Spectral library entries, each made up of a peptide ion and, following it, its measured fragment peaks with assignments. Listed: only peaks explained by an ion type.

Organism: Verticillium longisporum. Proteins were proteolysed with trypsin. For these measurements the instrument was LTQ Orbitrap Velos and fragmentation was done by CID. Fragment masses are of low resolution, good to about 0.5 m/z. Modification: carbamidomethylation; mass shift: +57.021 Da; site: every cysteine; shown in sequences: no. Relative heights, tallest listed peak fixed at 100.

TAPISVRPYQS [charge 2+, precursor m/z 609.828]
470.2 | 2 <b5>
494.3 | 13 <y4>
495.4 | 1 <y4 isotope>
523.8 | 100 <y9++>
551.4 | 3 <b6-H2O>
557.4 | 11 <b10++>
569.4 | 5 <b6>
650.4 | 9 <y5>
725.5 | 15 <b7>
749.4 | 5 <y6>
836.4 | 9 <y7>
1046.7 | 5 <y9>
Match confidence: near certain

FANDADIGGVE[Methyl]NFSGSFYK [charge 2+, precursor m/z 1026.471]
601.6 | 12 <y5>
616.2 | 10 <b6-H2O>
634.4 | 19 <b6>
688.3 | 29 <y6>
730.4 | 15 <b7-NH3>
747.4 | 8 <b7>
804.1 | 9 <b8>
835.4 | 16 <y7>
861.2 | 10 <b9>
917.5 | 8 <y17++>
942.6 | 11 <b10-H2O>
943.5 | 12 <b10-NH3>
949.5 | 40 <y8>
960.3 | 28 <b10>
1092.6 | 96 <y9>
1103.6 | 31 <b11>
1191.8 | 8 <y10>
1248.6 | 38 <y11>
1305.6 | 100 <y12>
1364.6 | 12 <b13>
1604.8 | 17 <y15>
1905.7 | 12 <b18>
Match confidence: very likely

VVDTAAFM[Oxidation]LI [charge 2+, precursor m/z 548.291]
392.1 | 75 <y3>
415.3 | 100 <b4>
468.3 | 36 <b5-H2O>
486.2 | 36 <b5>
610.2 | 32 <y5>
686.4 | 78 <b7-H2O>
851.4 | 44 <b8>
Match confidence: near certain